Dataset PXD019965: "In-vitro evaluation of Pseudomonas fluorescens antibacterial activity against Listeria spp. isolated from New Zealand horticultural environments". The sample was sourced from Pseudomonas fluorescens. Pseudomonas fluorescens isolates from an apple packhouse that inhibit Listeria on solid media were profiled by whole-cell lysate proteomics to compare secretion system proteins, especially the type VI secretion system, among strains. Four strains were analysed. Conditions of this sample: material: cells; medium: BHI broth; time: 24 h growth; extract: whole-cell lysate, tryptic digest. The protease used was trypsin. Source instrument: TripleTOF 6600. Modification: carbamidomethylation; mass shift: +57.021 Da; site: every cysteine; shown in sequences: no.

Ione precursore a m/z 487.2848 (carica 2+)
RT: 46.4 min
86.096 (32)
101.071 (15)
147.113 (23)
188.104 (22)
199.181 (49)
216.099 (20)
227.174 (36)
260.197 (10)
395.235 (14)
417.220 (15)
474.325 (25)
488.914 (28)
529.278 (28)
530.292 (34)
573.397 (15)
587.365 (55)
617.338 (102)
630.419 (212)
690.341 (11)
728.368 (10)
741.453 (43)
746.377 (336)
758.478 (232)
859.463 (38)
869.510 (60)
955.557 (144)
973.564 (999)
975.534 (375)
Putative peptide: NTQGVTLIK
Probability correct: 99%
Mods: none; Elemental formula: C42H76N12O14; Theoretical neutral mass: 972.5604 Da; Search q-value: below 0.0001; Observed mass: 972.555 Da; Stretches of unproven order: N1-T2, T6-L7
Peak assignments: 973.56 (prec) | 758.48 (y7) | 630.42 (y6) | 741.45 (y7-17) | 86.10 (Imm-L/I) | 474.33 (y4) | 147.11 (y1) | 188.10 (a2) | 216.10 (b2) | 101.07 (Imm-Q) | 573.40 (y5) | 260.20 (y2)